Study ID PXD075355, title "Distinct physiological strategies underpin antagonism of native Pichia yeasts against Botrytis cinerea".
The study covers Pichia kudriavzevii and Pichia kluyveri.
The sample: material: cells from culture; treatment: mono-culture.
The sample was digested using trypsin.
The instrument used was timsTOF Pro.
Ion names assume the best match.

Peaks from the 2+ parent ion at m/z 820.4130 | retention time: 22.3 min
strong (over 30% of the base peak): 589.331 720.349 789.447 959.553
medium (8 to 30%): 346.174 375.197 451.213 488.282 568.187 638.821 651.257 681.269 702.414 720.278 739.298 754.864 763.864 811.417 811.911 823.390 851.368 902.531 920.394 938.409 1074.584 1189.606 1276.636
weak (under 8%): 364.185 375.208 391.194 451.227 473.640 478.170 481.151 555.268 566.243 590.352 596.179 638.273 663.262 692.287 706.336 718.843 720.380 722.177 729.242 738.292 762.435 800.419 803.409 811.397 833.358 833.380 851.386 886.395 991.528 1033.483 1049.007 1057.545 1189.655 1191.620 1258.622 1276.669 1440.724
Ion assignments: 375.197 y3 +AER | 488.282 y4 +L | 589.331 y5 +T | 702.414 y6 +L | 789.447 y7 +S | 902.531 y8 +L | 959.553 y9 +G | 1074.584 y10 +D | 1189.606 y11 +D | 1276.636 y12 +S | 638.821 y12^2 | 720.349 y13^2 +Y | 763.864 y14^2 +S | 364.185 b3 +ISY | 451.213 b4 +S | 566.243 b5 +D | 681.269 b6 +D | 738.292 b7 +G | 851.386 b8 +L | 938.409 b9 +S | 1057.545 y10-17 | 1258.622 y12-18 | 754.864 y14-18^2 | 346.174 b3-18 | 663.262 b6-18 | 720.278 b7-18 | 833.358 b8-18 | 920.394 b9-18 | 1033.483 b10-18 | 811.417 prec-18^2 | 811.911 prec-18^2 isotope
Leading candidate: ISYSDDGLSLTLAER
Estimated confidence: very high, 99%
Modified residues: none; Monoisotopic mass: 1638.8101 Da; Error: +0.8 ppm; Cleavages seen: 12 of 14; Source protein: Crh-like protein (DAPK24_041330, A0AAV5R867); Taxon: Pichia kluyveri